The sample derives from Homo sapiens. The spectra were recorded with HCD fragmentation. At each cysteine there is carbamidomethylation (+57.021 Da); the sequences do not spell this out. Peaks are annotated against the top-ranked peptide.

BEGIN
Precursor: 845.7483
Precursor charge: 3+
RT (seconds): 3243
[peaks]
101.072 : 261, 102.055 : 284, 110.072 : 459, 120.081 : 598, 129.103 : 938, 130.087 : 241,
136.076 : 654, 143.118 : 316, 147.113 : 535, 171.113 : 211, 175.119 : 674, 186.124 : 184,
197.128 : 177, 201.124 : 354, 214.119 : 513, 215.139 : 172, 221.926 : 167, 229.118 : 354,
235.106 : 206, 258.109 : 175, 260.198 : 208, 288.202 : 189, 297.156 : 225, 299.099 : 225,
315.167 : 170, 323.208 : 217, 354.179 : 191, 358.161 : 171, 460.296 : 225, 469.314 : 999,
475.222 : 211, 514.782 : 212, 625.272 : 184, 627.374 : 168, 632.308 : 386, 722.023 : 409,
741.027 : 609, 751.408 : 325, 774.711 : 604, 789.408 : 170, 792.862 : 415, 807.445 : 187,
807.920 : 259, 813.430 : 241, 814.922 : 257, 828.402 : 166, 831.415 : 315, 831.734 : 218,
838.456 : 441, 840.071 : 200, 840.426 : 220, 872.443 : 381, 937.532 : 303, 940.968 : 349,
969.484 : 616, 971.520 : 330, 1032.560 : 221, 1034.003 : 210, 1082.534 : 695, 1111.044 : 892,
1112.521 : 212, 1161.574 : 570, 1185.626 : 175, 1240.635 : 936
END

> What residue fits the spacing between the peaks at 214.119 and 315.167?
Subtraction gives 101.048, which matches the residue mass of threonine (T) (101.048).

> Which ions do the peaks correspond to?
102.055 → Imm-E
110.072 → Imm-H
175.119 → y(1)
186.124 → a(2)
214.119 → b(2)
288.202 → y(2)
297.156 → b(3)-18
315.167 → b(3)
354.179 → b(4)-18
460.296 → y(4)
741.027 → y(20)^3+
774.711 → y(21)^3+
789.408 → y(7)
807.920 → y(14)^2+
840.071 → prec-17^3+
872.443 → y(15)^2+
940.968 → y(16)^2+
969.484 → y(17)^2+
1034.003 → y(18)^2+
1082.534 → y(19)^2+
1111.044 → y(20)^2+
1161.574 → y(21)^2+
1185.626 → y(11)

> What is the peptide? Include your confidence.
[+43.0058]-GITGPEGHELCRPEAVEAEATLR
Match confidence: very high